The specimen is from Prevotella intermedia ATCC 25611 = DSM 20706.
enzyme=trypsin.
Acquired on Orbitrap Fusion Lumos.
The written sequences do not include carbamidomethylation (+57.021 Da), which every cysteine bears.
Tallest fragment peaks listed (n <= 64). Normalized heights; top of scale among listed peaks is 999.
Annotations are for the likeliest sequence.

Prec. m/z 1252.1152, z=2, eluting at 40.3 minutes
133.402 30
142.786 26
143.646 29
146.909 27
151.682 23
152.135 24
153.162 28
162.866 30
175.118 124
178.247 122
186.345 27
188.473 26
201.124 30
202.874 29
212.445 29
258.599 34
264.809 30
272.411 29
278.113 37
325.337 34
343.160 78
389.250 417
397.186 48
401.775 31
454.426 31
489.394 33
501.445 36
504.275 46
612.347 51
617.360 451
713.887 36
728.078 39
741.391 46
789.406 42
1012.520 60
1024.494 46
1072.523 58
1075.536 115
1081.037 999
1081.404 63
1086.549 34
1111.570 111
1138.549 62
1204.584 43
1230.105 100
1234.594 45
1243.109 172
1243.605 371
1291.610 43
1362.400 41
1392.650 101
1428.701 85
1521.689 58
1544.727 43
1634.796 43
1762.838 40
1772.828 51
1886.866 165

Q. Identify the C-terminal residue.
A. R, arginine.

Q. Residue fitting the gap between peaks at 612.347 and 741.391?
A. Gap 129.044: glutamate (E), residue mass 129.043.

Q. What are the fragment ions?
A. 175.12 -> y1 +R, 389.25 -> y3 +LT, 504.28 -> y4 +D, 617.36 -> y5 +I, 789.41 -> y7 +GD, 1075.54 -> y10 +AQS, 1204.58 -> y11 +E, 1291.61 -> y12 +S, 1392.65 -> y13 +T, 1521.69 -> y14 +E, 1634.80 -> y15 +L, 1762.84 -> y16 +Q, 1024.49 -> y18 2+ +RE, 1081.04 -> y19 2+ +L, 1138.55 -> y20 2+ +D, 343.16 -> b3 +IND, 612.35 -> b5 +LR, 741.39 -> b6 +E, 1111.57 -> b9 +QLE, 1428.70 -> b12 +TSE, 1886.87 -> b17, 1072.52 -> y19-NH3 2+, 1243.11 -> precursor-H2O 2+, 1243.61 -> precursor-NH3 2+

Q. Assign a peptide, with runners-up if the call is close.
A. INDLREQLETSEAQSGDIDLTR
Chance of being right: 99%
Close rivals: none

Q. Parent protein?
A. Phenylalanine--tRNA ligase alpha subunit (pheS, A0A0T7AQ29), residues 71 to 92.